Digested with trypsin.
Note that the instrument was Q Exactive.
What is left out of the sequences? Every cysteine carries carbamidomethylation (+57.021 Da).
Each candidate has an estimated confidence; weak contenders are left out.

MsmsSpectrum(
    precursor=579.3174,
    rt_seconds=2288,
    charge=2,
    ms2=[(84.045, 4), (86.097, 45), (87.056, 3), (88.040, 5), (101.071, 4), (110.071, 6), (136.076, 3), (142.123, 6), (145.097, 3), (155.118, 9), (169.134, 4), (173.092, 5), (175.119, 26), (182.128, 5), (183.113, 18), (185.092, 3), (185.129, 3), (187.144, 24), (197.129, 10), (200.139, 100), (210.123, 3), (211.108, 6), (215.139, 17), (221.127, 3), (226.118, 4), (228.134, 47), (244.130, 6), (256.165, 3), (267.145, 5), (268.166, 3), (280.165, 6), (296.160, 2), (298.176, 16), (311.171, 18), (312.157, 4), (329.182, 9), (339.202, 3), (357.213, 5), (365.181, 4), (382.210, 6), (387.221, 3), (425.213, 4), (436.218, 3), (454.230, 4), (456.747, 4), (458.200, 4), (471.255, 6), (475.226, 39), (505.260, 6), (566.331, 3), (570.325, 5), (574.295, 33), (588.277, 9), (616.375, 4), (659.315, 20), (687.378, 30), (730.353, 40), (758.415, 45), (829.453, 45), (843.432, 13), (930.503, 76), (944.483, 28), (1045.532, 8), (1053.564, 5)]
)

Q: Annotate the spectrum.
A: 175.12 -> y1 +R | 475.23 -> y4 +GQD | 574.30 -> y5 +V | 687.38 -> y6 +L | 758.42 -> y7 +A | 829.45 -> y8 +A | 930.50 -> y9 +T | 228.13 -> b2 +NL | 329.18 -> b3 +T | 471.26 -> b5 +AA | 458.20 -> y4-NH3 | 456.75 -> y9-H2O++ | 210.12 -> b2-H2O | 211.11 -> b2-NH3 | 311.17 -> b3-H2O | 312.16 -> b3-NH3 | 382.21 -> b4-H2O | 454.23 -> b5-NH3 | 566.33 -> b6-H2O | 87.06 -> a1 | 200.14 -> a2 | 145.10 -> int. TA-CO | 173.09 -> int. TA | 185.13 -> int. AL | 226.12 -> int. TAA-H2O | 244.13 -> int. TAA | 256.17 -> int. AAL | 357.21 -> int. LTAA | 84.05 -> immonium Q-NH3 | 86.10 -> immonium L/I | 88.04 -> immonium D | 101.07 -> immonium Q

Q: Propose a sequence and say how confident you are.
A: NLTAALVGQDR
Estimated probability: 99%
Probable co-eluting peptide: ITTLAAYSYR (2+), giving 215.14 -> b2 | 425.21 -> y3 | 588.28 -> y4 | 659.32 -> y5 | 730.35 -> y6 | 843.43 -> y7 | 944.48 -> y8 | 1045.53 -> y9